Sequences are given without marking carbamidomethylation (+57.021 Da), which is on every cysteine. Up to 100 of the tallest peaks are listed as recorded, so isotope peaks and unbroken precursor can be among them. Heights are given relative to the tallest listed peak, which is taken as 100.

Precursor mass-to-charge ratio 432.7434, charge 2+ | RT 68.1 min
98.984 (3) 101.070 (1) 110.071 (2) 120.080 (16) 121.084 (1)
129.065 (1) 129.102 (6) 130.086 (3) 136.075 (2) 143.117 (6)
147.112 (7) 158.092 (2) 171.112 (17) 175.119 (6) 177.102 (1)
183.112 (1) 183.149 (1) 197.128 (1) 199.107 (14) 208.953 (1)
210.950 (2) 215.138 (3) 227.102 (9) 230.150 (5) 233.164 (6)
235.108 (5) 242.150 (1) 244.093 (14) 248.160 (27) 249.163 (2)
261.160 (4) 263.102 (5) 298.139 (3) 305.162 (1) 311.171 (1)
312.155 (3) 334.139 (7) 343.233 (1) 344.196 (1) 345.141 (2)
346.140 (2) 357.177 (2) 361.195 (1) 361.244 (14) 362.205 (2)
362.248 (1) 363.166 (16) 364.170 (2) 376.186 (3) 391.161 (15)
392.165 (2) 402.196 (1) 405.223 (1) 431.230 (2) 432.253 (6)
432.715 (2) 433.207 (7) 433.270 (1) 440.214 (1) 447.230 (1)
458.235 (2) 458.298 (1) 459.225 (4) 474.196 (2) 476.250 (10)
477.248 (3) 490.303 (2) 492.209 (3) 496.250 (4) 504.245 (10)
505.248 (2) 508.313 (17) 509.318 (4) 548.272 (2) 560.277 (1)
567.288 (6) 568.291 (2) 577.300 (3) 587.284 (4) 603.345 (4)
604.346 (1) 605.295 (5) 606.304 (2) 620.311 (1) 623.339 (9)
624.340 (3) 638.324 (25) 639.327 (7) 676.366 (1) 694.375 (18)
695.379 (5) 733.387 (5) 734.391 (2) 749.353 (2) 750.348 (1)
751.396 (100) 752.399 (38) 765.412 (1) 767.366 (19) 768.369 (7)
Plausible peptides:
* IGADFLTK 0.99
Chemical formula: C40H65N9O12
Calculated monoisotopic mass: 863.4753 Da
Precursor error: -3.5 ppm
Explained intensity: 66%
Cleavages seen: 7 of 7
Organism: Homo sapiens
Cleavage: one end was not made by the enzyme
Fragment annotation:
147.112,y1
248.160,y2
361.244,y3
508.313,y4
623.339,y5
694.375,y6
751.396,y7
171.112,b2
242.150,b3
357.177,b4
504.245,b5
129.102,y1-H2O
130.086,y1-NH3
230.150,y2-H2O
343.233,y3-H2O
490.303,y4-H2O
676.366,y6-H2O
733.387,y7-H2O
143.117,a2
476.250,a5
101.070,internal GA-CO
129.065,internal GA
197.128,internal LT-H2O
215.138,internal LT
233.164,internal FL-CO
235.108,internal DF-CO
244.093,internal GAD
261.160,internal FL
263.102,internal DF
334.139,internal ADF
344.196,internal FLT-H2O
362.205,internal FLT
376.186,internal DFL
391.161,internal GADF
120.080,imm. F
121.084,imm. F 13C
249.163,y2 13C
362.248,y3 13C
392.165,internal GADF 13C
505.248,b5 13C
509.318,y4 13C
624.340,y5 13C
695.379,y6 13C
734.391,y7-H2O 13C
752.399,y7 13C

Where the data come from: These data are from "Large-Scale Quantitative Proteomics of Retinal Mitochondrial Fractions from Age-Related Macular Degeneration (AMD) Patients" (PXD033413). Organism: Homo sapiens. Proteins were subjected to digestion with trypsin. Data acquired on Orbitrap Fusion Lumos.